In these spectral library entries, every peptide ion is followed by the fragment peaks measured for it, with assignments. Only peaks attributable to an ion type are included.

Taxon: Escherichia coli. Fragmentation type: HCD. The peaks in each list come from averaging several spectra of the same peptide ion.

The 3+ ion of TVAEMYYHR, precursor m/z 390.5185
898.386/3% = y(6); 769.344/22% = y(5); 638.304/25% = y(4); 485.216/2% = y(7)++; 475.241/22% = y(3);
458.215/2% = y(3)-NH3; 440.691/4% = y(6)-H2O++; 385.176/3% = y(5)++; 332.127/3% = internal-AEM; 319.656/2% = y(4)++;
312.178/12% = y(2); 301.129/2% = internal-YH; 300.155/1% = internal-VAE; 295.151/3% = y(2)-NH3; 295.111/2% = internal-MY;
267.116/6% = internal-MY-CO; 261.090/2% = internal-EM; 233.095/4% = internal-EM-CO; 201.123/13% = b(2); 201.087/29% = internal-AE;
183.113/2% = b(2)-H2O; 175.119/35% = y(1); 173.128/100% = a(2); 173.092/30% = internal-AE-CO; 171.113/5% = internal-VA;
158.092/5% = y(1)-NH3; 143.118/9% = internal-VA-CO; 136.076/50% = imm. Y; 112.087/3% = imm. R-NH3; 110.072/21% = imm. H;
104.053/21% = imm. M; 102.055/15% = imm. E; 84.045/18% = imm. E-H2O
Probability: 0.99

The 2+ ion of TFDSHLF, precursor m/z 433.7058
618.288/4% = y(5); 600.277/2% = y(5)-H2O; 503.261/3% = y(4); 487.193/4% = internal-FDSH; 453.209/12% = internal-DSHL;
416.229/6% = y(3); 340.125/38% = internal-DSH; 338.182/6% = internal-SHL; 322.114/13% = internal-DSH-H2O; 279.170/2% = y(2);
263.102/3% = internal-FD; 251.150/8% = internal-HL; 249.123/5% = b(2); 235.108/2% = internal-FD-CO; 231.113/2% = b(2)-H2O;
225.098/9% = internal-SH; 223.155/3% = internal-HL-CO; 221.128/100% = a(2); 197.103/2% = internal-SH-CO; 166.086/5% = y(1);
120.081/60% = imm. F; 110.072/22% = imm. H; 86.097/36% = imm. L/I; 74.061/43% = a(1)
Probability: 0.99

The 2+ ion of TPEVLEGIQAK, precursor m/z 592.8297
986.552/18% = y(9); 857.508/25% = y(8); 758.439/38% = y(7); 726.371/4% = b(7); 645.357/22% = y(6);
583.820/13% = precursor-H2O++; 542.305/29% = y(10)++; 516.314/20% = y(5); 427.218/11% = b(4); 399.225/8% = a(4);
346.208/11% = y(3); 329.182/6% = y(3)-NH3; 328.195/5% = y(3)-H2O; 328.150/27% = b(3); 326.170/13% = internal-PEV;
310.139/8% = b(3)-H2O; 299.171/4% = internal-GIQ; 242.149/4% = internal-IQ; 229.118/7% = internal-EV; 227.102/28% = internal-PE;
218.150/11% = y(2); 201.123/11% = y(2)-NH3; 199.107/37% = b(2); 181.096/5% = b(2)-H2O; 171.112/27% = a(2);
147.113/26% = y(1); 130.086/12% = y(1)-NH3; 129.102/36% = y(1)-H2O; 102.055/17% = imm. E; 101.071/14% = imm. Q;
86.097/100% = imm. L/I; 84.081/20% = imm. K-NH3; 84.045/17% = imm. E-H2O
Probability: 0.99

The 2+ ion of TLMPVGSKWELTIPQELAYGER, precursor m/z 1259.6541
2173.129/6% = y(19); 1977.016/7% = y(17); 1919.985/5% = y(16); 1832.943/8% = y(15); 1704.859/31% = y(14);
1518.804/19% = y(13); 1389.735/19% = y(12); 1276.658/23% = y(11); 1251.131/7% = precursor-NH3++; 1175.608/15% = y(10);
1129.560/6% = b(10); 1088.060/9% = y(19)++ 13C2; 1087.574/36% = y(19)++ 13C; 1087.076/23% = y(19)++; 1062.526/100% = y(9);
916.985/13% = y(15)++; 814.450/6% = b(8); 708.367/7% = y(6); 469.278/14% = internal-PVGSK; 341.183/12% = internal-PVGS;
328.169/7% = b(3)-H2O; 244.130/10% = internal-VGS; 211.145/6% = internal-IP; 187.145/10% = a(2); 175.119/7% = y(1)
Probability: 0.99